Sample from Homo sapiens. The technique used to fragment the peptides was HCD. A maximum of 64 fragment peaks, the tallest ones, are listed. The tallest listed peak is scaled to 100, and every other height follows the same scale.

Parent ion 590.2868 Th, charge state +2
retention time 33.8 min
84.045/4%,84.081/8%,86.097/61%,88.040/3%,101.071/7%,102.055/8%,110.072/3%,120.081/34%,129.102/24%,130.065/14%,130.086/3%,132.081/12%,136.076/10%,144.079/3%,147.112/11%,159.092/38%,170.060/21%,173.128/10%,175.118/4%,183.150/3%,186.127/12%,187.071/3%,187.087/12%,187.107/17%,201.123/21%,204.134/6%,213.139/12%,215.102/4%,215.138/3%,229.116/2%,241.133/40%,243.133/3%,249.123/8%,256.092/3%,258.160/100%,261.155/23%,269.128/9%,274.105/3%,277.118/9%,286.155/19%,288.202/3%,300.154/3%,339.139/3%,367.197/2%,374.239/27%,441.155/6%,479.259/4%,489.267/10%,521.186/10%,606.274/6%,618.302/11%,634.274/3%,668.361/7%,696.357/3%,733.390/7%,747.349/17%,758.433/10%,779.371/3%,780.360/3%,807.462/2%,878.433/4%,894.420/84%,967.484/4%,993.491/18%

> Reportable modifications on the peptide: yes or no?
No, none to report.

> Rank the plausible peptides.
WVFEEDIGGK
Confidence: very strong
Not ruled out: none

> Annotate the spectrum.
E-H2O immonium: 84.05
K-NH3 immonium: 84.08
L/I immonium: 86.10
D immonium: 88.04
E immonium: 102.06
F immonium: 120.08
y1-H2O+: 129.10
y1-NH3+: 130.09
y1+: 147.11
W immonium: 159.09
y2-NH3+: 187.11
int DI-CO: 201.12
y2+: 204.13
int DI: 229.12
int FE-CO: 249.12
a2+: 258.16
y3+: 261.16
int FE: 277.12
b2+: 286.16
y4+: 374.24
y5+: 489.27
int FEED: 521.19
y6+: 618.30
y7+: 747.35
y8+: 894.42
y9+: 993.49

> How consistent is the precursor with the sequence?
Since the calculated m/z is 590.2877, the error works out to -1.5 ppm.

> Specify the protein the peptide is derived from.
Glycerol-3-phosphate dehydrogenase [NAD(+)], cytoplasmic (GPD1, P21695), residues 39 to 48.

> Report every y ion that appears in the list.
y1, y2, y3, y4, y5, y6, y7, y8 and y9.

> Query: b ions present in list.
b2.